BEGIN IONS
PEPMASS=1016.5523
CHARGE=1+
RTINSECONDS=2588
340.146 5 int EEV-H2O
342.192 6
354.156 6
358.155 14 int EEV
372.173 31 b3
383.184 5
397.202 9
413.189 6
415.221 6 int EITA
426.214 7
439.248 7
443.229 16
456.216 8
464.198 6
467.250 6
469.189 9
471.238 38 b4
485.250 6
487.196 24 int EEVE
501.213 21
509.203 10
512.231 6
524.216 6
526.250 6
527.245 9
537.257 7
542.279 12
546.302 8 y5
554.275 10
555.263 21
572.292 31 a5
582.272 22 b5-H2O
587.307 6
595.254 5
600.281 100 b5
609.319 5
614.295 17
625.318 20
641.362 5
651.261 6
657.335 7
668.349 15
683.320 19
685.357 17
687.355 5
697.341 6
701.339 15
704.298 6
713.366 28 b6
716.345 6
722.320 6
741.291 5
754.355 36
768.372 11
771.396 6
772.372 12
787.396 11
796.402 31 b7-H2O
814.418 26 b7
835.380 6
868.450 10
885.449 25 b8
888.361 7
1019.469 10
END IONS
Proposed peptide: IEEVEITAL
Match probability: 0.90
Competing matches: EDIITELAL, 0.05
The fragments do not clearly separate these candidates.
Mass error: +1.3 ppm
Share of listed intensity explained: 45%
Bonds covered: 6 of 8
Precursor neutral mass: 1015.545 Da
Order not shown by the fragments: I1-E3

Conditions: Sample from Homo sapiens. Sample conditions: material: pleural effusion cells; clinical group: epithelioid malignant pleural mesothelioma; extract: HLA class I peptides (W6/32 immunoprecipitation). The samples were not digested with a protease. The mass spectrometer used for acquisition was Bruker Daltonics timsTOF series.